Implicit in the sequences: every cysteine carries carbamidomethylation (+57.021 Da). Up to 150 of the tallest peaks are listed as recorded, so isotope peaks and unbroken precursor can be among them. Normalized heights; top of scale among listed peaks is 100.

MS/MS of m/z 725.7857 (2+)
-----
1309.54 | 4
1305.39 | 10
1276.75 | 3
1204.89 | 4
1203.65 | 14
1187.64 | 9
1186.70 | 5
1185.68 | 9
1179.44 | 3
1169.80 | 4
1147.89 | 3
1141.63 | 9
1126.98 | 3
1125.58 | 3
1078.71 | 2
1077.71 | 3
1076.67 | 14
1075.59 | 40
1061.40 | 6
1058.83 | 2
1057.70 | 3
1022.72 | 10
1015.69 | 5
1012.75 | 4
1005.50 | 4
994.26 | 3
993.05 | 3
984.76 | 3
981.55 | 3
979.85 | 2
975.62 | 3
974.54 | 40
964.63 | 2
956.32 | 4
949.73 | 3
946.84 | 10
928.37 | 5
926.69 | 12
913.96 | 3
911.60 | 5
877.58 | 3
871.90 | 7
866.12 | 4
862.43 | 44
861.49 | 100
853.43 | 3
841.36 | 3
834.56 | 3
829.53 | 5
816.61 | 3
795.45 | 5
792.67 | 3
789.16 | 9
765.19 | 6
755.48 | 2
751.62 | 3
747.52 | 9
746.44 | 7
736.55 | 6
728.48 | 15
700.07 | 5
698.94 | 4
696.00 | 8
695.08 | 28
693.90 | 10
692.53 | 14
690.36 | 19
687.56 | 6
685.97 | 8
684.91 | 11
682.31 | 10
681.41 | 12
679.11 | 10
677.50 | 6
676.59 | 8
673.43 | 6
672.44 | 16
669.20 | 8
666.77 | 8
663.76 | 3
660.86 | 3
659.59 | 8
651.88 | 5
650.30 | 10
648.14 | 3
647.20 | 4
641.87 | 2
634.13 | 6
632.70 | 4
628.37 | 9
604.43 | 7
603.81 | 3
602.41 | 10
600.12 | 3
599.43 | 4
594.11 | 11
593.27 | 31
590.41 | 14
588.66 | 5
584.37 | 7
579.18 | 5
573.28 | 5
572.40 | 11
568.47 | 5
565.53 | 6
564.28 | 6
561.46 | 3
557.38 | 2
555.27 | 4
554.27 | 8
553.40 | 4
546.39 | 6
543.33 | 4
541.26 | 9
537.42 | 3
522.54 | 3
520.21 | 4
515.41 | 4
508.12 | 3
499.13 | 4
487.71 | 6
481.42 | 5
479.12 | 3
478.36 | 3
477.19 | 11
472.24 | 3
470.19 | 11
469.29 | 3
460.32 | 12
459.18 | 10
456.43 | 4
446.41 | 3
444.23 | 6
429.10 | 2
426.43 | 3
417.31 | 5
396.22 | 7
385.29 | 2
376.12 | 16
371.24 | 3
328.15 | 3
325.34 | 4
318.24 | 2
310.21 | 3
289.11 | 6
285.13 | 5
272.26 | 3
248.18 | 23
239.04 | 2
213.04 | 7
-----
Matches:
1. SCQTLDM[+15.9949]ECYK (99%)
Elemental formula: C57H91N15O23S3; Precursor mass error: -0.4 ppm; Backbone bonds with an ion: 8 of 10; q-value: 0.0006
Peak annotations:
b2: 248.18
y2: 310.21
b3: 376.12
b4-NH3: 460.32
y3: 470.19
b4: 477.19
b4 13C: 478.36
b5-H2O: 572.40
b5: 590.41
y4: 599.43
y9++: 602.41
y5: 746.44
y6: 861.49
y6 13C: 862.43
y7: 974.54
y7 13C: 975.62
b8: 981.55
y8: 1075.59
y8 13C: 1076.67
b9: 1141.63
y9: 1203.65

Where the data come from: The sample was sourced from Gallus gallus. The sample: strain: Lohmann Tradition laying hens; material: egg vitelline membrane; time: 28 days storage; treatment: storage at 4 °C. For digestion, trypsin was used. Spectra from LTQ Orbitrap Velos. Fragments were measured at unit resolution, so match them within 0.5 m/z.